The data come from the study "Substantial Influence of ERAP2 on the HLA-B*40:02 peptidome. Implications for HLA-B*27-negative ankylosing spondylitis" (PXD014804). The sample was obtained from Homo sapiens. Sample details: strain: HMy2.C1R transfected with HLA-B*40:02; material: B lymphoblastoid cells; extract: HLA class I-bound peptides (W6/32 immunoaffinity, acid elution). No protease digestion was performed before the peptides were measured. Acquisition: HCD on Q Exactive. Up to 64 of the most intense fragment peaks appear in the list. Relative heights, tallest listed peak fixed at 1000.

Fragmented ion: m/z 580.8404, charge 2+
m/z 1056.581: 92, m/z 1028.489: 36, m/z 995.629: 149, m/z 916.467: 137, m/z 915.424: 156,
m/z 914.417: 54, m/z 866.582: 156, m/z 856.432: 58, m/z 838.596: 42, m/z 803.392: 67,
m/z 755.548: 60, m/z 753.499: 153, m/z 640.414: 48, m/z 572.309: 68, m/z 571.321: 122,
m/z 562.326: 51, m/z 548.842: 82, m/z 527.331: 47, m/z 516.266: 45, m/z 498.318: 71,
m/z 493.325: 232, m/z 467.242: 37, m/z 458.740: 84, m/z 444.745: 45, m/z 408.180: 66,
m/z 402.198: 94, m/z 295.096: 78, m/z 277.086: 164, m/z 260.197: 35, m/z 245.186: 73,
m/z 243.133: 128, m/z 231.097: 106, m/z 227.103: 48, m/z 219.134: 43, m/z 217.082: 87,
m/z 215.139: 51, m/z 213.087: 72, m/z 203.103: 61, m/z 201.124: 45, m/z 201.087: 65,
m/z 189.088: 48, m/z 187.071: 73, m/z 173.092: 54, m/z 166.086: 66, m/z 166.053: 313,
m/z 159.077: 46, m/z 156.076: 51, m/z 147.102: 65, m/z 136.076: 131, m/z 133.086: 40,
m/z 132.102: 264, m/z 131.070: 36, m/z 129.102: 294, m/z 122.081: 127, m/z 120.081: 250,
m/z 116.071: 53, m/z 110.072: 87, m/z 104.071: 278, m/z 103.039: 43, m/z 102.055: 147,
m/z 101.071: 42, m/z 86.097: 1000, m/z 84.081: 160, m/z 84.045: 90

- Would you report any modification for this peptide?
  Yes. To be listed: oxidation on M9.

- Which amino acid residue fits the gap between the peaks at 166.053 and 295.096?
  Subtraction gives 129.043, which matches the residue mass of glutamate (E) (129.043).

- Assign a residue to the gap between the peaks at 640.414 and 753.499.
  The gap amounts to 113.085; the matching residue is leucine or isoleucine (L/I) at residue mass 113.084.

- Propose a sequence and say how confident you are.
  KERILILEM(ox)
How sure: 99%

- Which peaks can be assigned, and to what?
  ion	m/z
imm. L/I	86.10
y1	166.05
y2-18	277.09
imm. K-17	84.08
b7	866.58
b6	753.50
b8	995.63
imm. E	102.06
y2-64	231.10
imm. E-18	84.05
parent-64^2	548.84
y2	295.10
b8^2	498.32
y3	408.18
b5	640.41
b4	527.33

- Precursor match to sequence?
  Error +2.4 ppm vs. calculated m/z 580.8390.

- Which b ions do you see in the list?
  b4, b5, b6, b7 and b8.